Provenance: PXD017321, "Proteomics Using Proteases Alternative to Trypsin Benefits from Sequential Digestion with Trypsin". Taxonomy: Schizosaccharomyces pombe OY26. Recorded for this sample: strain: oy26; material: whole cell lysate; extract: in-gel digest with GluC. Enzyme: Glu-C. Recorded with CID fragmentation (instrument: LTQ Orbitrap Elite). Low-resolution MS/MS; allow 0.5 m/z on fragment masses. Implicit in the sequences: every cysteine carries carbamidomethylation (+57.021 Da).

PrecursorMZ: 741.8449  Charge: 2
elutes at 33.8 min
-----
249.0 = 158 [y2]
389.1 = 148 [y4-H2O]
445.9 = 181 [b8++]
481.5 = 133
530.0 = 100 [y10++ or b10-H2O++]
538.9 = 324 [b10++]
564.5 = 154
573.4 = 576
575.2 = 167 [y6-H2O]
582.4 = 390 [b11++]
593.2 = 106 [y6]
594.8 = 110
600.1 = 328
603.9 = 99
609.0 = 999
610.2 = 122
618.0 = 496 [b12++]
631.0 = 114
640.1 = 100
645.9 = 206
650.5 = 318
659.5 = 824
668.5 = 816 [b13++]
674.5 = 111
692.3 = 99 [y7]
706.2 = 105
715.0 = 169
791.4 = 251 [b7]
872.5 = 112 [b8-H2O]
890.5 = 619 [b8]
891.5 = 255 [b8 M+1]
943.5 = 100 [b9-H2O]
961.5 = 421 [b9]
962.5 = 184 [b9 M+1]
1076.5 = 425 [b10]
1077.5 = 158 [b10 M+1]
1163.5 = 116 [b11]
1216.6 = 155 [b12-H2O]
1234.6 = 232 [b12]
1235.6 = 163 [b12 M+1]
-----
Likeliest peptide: VSHTHTQVADSATE (high)
Molecular formula: C60H95N19O25; Explained intensity: 58%; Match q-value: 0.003; Protein match: Zinc homeostasis factor 1 (zhf1, O13918); Residues: 176-189; Taxon: Schizosaccharomyces pombe; Order taken from the database: V1-Q7